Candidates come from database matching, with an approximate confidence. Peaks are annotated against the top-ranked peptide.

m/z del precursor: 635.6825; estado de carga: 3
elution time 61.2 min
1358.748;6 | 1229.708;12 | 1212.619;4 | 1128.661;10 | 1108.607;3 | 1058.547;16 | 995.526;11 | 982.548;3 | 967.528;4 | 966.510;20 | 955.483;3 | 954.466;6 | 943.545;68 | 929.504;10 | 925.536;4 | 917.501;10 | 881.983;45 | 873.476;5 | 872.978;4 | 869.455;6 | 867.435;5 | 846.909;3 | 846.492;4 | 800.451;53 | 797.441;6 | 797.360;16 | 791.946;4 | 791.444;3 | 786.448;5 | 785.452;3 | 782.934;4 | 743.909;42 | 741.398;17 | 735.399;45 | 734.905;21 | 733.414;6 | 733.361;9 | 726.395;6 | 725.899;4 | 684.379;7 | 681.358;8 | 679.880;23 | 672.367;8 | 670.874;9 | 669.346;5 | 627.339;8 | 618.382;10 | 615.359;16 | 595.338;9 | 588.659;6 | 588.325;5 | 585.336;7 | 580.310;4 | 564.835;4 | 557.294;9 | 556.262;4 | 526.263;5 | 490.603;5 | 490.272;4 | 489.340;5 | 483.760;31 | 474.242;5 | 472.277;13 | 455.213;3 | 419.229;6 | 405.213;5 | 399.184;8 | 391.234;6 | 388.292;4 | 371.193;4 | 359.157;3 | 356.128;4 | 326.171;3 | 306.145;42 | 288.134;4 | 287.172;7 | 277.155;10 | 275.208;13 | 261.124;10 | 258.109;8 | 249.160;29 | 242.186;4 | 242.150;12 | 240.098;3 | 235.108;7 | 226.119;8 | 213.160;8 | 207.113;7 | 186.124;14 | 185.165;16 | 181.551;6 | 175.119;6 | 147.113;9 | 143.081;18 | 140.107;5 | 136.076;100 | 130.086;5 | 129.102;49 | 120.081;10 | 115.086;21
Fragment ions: y1 +K (147.11), y2 +K (275.21), y3 +L (388.29), y4 +T (489.34), y5 +E (618.38), y6 +D (733.41), y7 +L (846.49), y8 +P (943.55), y8++ (472.28), y10 +GK (1128.66), y10++ (564.84), y11 +T (1229.71), y11++ (615.36), y12 +E (1358.75), y12++ (679.88), y13++ +Q (743.91), y14++ +L (800.45), y15++ +Y (881.98), y15+++ (588.33), y16++ +A (917.50), b2 +AA (143.08), b3 +Y (306.15), b4 +L (419.23), y1-H2O (129.10), y1-NH3 (130.09), y8-H2O (925.54), y12-H2O++ (670.87), y13-H2O++ (734.91), y13-NH3++ (735.40), y14-H2O++ (791.44), y15-H2O++ (872.98), y15-NH3++ (873.48), b3-H2O (288.13), a2 (115.09), a4 (391.23), GK internal (186.12), AY-CO internal (207.11), AY internal (235.11), QE-H2O internal (240.10), LQ internal (242.15), LK internal (242.19), YL-CO internal (249.16), QE internal (258.11), YL internal (277.16), TGK internal (287.17), PLD internal (326.17), QET internal (359.16), LQE internal (371.19), YLQ internal (405.21), PLDE internal (455.21), PLDET internal (556.26), PLDETL internal (669.35), imm. Y (136.08), y15+++ 13C (588.66), y14-H2O++ 13C (791.95)
Possible sequences:
- AAYLQETGKPLDETLKK | 0.99
Modified residues: none | Formula: C85H141N21O28 | Theoretical neutral mass: 1904.0255 Da | Precursor mass error: +0.1 ppm | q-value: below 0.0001 | Source protein: Annexin A1 (ANXA1, P04083) | Species: Homo sapiens

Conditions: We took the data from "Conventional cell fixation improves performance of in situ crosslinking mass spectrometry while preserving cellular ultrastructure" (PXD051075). Organisms in this study: Escherichia coli and Homo sapiens. The sample: strain: A549; material: cells; treatment: 4% formaldehyde fixation; dose: 1 mM labeling reagent; time: 30 min labeling; medium: Ham's F-12K with 10% FBS. The proteins had been digested by trypsin. How were the spectra acquired? On Orbitrap Eclipse, using HCD.